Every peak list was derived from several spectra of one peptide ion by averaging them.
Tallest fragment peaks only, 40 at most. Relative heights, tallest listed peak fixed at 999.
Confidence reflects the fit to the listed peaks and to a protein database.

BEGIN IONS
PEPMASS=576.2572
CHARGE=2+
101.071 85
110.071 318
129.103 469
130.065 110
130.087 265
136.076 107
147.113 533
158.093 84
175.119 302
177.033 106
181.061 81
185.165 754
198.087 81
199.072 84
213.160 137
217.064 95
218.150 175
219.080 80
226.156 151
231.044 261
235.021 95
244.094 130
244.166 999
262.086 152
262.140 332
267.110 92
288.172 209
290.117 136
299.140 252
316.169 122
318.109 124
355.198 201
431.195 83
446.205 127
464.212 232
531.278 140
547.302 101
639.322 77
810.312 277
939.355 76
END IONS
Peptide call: VIC(gsh)SAEPK - 0.99
Elemental formula: C46H78N12O18S2; Theoretical neutral mass: 1150.4998 Da; Share of listed intensity explained: 45%; Protein match: Large ribosomal subunit protein bL36A (rpmJ, P0A7Q6); Position in protein: 25-32; Taxon: Escherichia coli; Residues the ladder does not order: V1-I2, S4-E6
Ions assigned:
129.10  y1-H2O
130.09  y1-NH3
147.11  y1
185.17  a2
213.16  b2
226.16  y2-H2O
244.17  y2
355.20  y3-H2O
531.28  y5
939.36  y6

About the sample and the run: Organism(s): Escherichia coli. Tandem mass spectra were obtained by HCD.